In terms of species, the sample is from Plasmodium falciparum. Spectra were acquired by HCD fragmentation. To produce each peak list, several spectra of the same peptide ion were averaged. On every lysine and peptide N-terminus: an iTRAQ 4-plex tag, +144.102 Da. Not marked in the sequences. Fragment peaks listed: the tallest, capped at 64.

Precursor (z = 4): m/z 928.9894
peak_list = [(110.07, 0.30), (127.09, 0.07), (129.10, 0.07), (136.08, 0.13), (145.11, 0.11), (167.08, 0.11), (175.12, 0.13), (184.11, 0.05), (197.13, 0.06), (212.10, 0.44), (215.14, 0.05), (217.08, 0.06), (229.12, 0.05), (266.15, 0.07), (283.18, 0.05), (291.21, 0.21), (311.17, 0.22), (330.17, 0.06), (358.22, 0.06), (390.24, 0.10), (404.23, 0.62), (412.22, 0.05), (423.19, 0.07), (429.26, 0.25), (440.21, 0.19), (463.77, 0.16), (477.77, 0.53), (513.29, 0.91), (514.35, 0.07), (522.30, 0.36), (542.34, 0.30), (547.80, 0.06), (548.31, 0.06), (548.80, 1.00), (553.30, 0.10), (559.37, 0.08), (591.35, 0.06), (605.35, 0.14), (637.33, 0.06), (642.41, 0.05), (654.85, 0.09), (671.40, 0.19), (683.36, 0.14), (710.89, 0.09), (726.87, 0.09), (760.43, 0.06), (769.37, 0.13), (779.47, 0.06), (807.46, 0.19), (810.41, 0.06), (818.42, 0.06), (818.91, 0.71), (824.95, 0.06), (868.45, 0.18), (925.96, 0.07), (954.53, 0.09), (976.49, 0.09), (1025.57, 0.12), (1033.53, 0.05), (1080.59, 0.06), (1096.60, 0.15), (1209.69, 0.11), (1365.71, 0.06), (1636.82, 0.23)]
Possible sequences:
1. VNALQHFAALPNVELTDVPSSGPMGNKDTFVR, high
Monoisotopic mass: 3711.9286 Da
From protein: Glideosome-associated protein 50 (GAP50, Q8I2X3)
Protein positions: 338-369
Assignments:
110.07: imm. H
145.11: cleaved tag
175.12: y1
184.11: int PN-CO
197.13: int VP
212.10: int PN
215.14: int LT
217.08: int TD
229.12: int VE
311.17: int PNV
330.17: int LTD
358.22: b2
404.23: b6++
429.26: b3
440.21: int PNVE
477.77: b7++
513.29: b8++
514.35: a4
522.30: y4
542.34: b4
548.80: b9++
553.30: int PNVEL
605.35: b10++
637.33: y5
654.85: y10++
683.36: y11++
710.89: b12++
726.87: y12++
760.43: b13++
779.47: a6
807.46: b6
810.41: y14-NH3++
818.91: y14++
824.95: b14++
868.45: y15++
925.96: y16++
954.53: b7
976.49: y17++
1025.57: b8
1080.59: y8
1096.60: b9
1209.69: b10
1365.71: y11
1636.82: y14